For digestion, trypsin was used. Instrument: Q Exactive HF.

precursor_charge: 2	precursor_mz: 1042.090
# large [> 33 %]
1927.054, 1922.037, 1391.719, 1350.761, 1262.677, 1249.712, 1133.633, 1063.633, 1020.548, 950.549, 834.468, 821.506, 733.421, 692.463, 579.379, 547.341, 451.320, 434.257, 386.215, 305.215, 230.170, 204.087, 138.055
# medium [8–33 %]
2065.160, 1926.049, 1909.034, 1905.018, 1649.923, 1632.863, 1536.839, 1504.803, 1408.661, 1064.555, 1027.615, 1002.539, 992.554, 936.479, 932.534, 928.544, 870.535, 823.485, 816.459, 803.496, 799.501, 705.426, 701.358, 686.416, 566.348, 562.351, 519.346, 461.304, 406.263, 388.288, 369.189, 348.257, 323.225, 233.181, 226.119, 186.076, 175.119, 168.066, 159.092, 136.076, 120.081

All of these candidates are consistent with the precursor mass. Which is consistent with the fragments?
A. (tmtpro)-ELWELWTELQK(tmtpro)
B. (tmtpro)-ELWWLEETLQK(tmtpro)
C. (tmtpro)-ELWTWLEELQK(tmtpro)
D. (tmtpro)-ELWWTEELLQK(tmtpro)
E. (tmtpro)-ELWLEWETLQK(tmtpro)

C. b and y ion matches: 14 for A, 12 for B, 20 for C, 14 for D and 12 for E.

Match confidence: firm, 99%
Assigned peaks: 159.092: Imm-W, 305.215: intact tag, 406.263: a1, 434.257: b1, 451.320: y1, 519.346: a2, 547.341: b2, 562.351: y2-NH3, 579.379: y2, 692.463: y3, 705.426: a3, 733.421: b3, 803.496: y4-H2O, 816.459: b4-H2O, 821.506: y4, 834.468: b4, 932.534: y5-H2O, 950.549: y5, 992.554: a5, 1002.539: b5-H2O, 1020.548: b5, 1063.633: y6, 1133.633: b6, 1249.712: y7, 1262.677: b7, 1350.761: y8, 1391.719: b8, 1504.803: b9, 1536.839: y9, 1632.863: b10, 1649.923: y10